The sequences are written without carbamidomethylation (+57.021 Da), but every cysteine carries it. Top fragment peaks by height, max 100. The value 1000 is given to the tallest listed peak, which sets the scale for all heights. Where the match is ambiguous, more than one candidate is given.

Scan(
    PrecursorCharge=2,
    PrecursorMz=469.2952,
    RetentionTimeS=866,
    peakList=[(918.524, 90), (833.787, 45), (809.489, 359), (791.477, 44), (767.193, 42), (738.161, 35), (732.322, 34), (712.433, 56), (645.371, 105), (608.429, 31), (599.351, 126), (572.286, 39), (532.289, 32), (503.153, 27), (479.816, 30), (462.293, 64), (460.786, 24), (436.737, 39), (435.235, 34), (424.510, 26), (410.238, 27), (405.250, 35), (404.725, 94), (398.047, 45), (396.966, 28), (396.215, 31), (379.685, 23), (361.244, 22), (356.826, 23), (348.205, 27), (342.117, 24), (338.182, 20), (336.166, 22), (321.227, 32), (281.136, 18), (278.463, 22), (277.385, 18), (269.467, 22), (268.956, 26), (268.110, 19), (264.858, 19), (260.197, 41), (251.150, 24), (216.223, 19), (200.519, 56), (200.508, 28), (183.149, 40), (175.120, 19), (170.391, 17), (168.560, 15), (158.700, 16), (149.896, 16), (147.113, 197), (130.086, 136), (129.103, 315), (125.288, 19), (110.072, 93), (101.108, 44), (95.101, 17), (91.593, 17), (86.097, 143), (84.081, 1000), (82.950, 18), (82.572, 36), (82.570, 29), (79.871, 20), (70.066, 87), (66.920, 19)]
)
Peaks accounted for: 70.066 P immonium, 84.081 K-17 immonium, 86.097 L/I immonium, 101.108 a1, 110.072 H immonium, 129.103 y1-18, 130.086 y1-17, 147.113 y1, 260.197 y2, 321.227 b3-18, 348.205 y6-17^2, 361.244 y3, 405.250 y7^2, 460.786 prec-17^2, 462.293 y4, 599.351 y5, 712.433 y6, 791.477 b7, 809.489 y7
What it could be: {"KPLHTTIK": "secure"}
Modifications: none; Precursor error: +0.2 ppm; Matched intensity: 65%

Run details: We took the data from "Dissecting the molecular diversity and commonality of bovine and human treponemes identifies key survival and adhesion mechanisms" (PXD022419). Experimental condition: organism: Treponema phagedenis; material: cell pellet. Proteolysis was carried out with trypsin. The mass spectrometer was Q Exactive.